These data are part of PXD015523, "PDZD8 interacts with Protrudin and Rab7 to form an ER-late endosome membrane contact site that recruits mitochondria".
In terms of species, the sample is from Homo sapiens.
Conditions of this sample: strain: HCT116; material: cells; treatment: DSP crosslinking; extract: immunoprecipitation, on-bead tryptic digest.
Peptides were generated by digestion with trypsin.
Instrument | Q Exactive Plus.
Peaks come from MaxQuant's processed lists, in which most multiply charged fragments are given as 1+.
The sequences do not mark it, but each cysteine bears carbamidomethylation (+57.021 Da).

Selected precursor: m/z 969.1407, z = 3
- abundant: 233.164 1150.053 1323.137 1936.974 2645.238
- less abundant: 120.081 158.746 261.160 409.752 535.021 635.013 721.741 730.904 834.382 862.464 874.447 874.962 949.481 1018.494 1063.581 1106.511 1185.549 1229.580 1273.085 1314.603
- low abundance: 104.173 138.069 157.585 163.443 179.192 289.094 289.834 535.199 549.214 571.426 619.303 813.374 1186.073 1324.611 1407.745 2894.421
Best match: FITSSASDFSDPVYKEIAITNGCINR - 60%
Peak identities: 120.081: F immonium; 233.164: a2; 261.160: b2; 619.303: y5; 834.382: y7; 874.447: y15 2+; 1018.494: y9; 1150.053: y20 2+; 1314.603: y24-NH3 2+; 1323.137: y24 2+; 2645.238: y24